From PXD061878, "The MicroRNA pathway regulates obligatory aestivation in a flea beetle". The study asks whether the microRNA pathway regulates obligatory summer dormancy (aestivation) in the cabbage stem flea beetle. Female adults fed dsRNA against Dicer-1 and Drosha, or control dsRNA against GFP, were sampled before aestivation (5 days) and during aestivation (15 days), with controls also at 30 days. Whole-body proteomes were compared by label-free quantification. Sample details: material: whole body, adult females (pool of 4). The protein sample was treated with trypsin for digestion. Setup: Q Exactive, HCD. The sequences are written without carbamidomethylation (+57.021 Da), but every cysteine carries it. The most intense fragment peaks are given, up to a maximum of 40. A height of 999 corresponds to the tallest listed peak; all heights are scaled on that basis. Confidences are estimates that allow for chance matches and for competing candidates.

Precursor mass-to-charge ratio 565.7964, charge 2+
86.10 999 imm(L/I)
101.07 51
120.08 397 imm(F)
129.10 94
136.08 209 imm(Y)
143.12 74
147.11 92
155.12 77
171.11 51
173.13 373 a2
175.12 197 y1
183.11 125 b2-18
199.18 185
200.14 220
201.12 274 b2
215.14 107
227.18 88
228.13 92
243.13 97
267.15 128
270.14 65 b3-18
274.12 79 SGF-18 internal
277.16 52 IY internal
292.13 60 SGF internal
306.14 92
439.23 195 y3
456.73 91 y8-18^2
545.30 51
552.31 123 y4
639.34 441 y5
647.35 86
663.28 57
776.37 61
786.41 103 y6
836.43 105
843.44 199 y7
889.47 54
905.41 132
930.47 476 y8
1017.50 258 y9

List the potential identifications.
LSSGFSIYTR (prob. 99%)

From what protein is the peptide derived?
Proteasome subunit beta type (PSYICH_LOCUS8368, A0A9P0GCL9), residues 50 to 59.

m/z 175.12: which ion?
The peak at m/z 175.12 is the ion y1, which here means the last residue (R), charge 1+.

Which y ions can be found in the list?
y1, y3, y4, y5, y6, y7, y8 and y9.